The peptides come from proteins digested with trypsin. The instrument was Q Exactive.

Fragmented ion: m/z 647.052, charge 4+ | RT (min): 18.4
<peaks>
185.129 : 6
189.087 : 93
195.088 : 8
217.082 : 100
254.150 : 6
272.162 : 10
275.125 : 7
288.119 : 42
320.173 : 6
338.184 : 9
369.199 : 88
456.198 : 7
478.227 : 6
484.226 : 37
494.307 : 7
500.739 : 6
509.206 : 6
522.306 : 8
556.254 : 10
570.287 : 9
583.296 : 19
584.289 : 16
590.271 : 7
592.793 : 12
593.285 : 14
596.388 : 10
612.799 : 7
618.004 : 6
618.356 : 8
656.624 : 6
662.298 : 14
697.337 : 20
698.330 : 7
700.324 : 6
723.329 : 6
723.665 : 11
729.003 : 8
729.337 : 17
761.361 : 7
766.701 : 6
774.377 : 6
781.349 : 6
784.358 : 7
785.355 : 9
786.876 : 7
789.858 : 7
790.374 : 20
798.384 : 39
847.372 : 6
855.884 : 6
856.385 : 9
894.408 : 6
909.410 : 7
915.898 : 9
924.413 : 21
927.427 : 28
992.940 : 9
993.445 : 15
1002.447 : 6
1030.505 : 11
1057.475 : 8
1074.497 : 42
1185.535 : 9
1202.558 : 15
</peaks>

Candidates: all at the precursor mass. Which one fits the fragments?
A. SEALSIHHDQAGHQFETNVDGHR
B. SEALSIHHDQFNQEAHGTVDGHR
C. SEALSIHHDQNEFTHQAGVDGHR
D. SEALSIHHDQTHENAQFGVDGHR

A (SEALSIHHDQAGHQFETNVDGHR). b and y ions matched in the spectrum: 18 for A, 13 for B, 14 for C and 13 for D.

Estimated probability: 0.99
Assigned peaks: {"217.082": "b2", "189.087": "a2", "369.199": "y3", "1074.497": "y9", "288.119": "b3", "798.384": "y7", "484.226": "y4", "927.427": "y8", "924.413": "y16²⁺", "697.337": "y6", "790.374": "y21³⁺", "583.296": "y5", "729.337": "y19³⁺ M+1", "1202.558": "y10", "993.445": "b18-NH3²⁺", "662.298": "y17³⁺", "272.162": "internal ALS", "992.940": "y17²⁺", "856.385": "y15²⁺ M+1", "338.184": "internal SIH", "1185.535": "y10-NH3", "915.898": "y16-NH3²⁺", "729.003": "y19³⁺", "1057.475": "y9-NH3", "195.088": "internal GH", "789.858": "y14-NH3²⁺", "275.125": "internal HH", "909.410": "y8-H2O", "254.150": "internal ALS-H2O", "320.173": "internal SIH-H2O", "766.701": "y20³⁺", "855.884": "y15²⁺", "847.372": "y15-NH3²⁺", "185.129": "internal AL", "894.408": "b16²⁺"}